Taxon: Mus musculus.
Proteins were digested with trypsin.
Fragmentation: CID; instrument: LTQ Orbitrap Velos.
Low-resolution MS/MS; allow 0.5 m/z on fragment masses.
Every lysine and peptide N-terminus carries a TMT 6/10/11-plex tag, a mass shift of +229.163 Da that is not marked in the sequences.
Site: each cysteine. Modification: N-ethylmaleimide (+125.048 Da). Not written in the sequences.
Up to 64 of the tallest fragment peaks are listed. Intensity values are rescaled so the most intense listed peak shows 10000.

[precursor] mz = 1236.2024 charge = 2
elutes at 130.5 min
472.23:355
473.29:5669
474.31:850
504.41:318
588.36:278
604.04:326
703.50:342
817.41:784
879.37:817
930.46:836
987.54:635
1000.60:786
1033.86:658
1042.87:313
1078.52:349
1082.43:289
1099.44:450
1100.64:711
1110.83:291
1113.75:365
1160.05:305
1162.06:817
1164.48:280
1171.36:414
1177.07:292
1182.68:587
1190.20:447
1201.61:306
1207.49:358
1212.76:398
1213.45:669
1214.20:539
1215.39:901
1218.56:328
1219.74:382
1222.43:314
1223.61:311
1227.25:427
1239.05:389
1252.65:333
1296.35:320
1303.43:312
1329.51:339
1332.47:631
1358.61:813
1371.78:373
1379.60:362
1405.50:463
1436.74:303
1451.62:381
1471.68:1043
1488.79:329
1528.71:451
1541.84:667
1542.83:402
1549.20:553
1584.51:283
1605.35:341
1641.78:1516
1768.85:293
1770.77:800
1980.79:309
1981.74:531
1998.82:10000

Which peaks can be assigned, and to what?
y2 +PK 473.29, y3 +D 588.36, y7 1000.60, y8 +L 1113.75, y10 +EE 1371.78, y12 +GL 1541.84, y14 +NL 1768.85, b4 703.50, b5 +N 817.41, b6 +L 930.46, b7 +G 987.54, b8 +L 1100.64, b10 +EE 1358.61, b11 +L 1471.68, b12 +G 1528.71, b13 +I 1641.78, b14 +E 1770.77, b16 +LD 1998.82, b8-H2O 1082.43, a9 1201.61, p-H2O 2+ 1227.25, y12 M+1 1542.83

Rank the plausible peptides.
* PFTQNLGLEELGIELDPK (99%)

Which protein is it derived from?
Dihydrolipoyl dehydrogenase, mitochondrial (Dld, O08749), residues 317 to 334.